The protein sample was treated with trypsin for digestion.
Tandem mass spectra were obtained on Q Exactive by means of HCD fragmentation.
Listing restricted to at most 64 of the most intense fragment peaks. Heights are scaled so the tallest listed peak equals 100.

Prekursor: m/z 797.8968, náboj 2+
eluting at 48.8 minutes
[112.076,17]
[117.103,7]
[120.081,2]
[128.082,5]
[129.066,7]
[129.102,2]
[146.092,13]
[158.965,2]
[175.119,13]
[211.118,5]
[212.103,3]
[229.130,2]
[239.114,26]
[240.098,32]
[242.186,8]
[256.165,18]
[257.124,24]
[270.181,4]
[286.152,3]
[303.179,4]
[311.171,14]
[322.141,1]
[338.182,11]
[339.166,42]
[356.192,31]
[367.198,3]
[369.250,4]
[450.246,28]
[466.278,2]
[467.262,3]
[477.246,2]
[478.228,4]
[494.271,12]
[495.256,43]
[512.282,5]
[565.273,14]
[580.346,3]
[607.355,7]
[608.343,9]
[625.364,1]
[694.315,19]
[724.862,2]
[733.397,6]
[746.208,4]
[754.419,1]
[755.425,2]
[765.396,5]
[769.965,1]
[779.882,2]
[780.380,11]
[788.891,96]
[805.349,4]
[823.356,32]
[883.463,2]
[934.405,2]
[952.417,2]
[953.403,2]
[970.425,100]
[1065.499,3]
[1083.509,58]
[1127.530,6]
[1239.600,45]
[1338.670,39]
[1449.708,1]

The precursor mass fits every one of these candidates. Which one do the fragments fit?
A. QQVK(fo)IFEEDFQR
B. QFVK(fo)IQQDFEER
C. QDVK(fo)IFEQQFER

The peptide is QQVK(fo)IFEEDFQR (A). b and y ions matched: 14 for A, 2 for B and 1 for C.

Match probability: 0.90
Ions assigned:
ion	m/z
immonium F	120.081
y1	175.119
a2	229.130
b2-H2O	239.114
b2-NH3	240.098
int(K(fo)I-CO)	242.186
int(VK(fo))	256.165
b2	257.124
int(K(fo)I)	270.181
y2-NH3	286.152
y2	303.179
b3-H2O	338.182
b3-NH3	339.166
b3	356.192
int(VK(fo)I)	369.250
y3	450.246
b4-H2O	494.271
b4-NH3	495.256
b4	512.282
y4	565.273
b5-H2O	607.355
b5-NH3	608.343
b5	625.364
y5	694.315
y11-H2O^2+	724.862
b6-H2O	754.419
parent-H2O^2+	788.891
y6-H2O	805.349
y6	823.356
b7-H2O	883.463
y7-H2O	952.417
y7-NH3	953.403
y7	970.425
y8-H2O	1065.499
y8	1083.509
b9-H2O	1127.530
y9	1239.600
y10	1338.670
y11-NH3	1449.708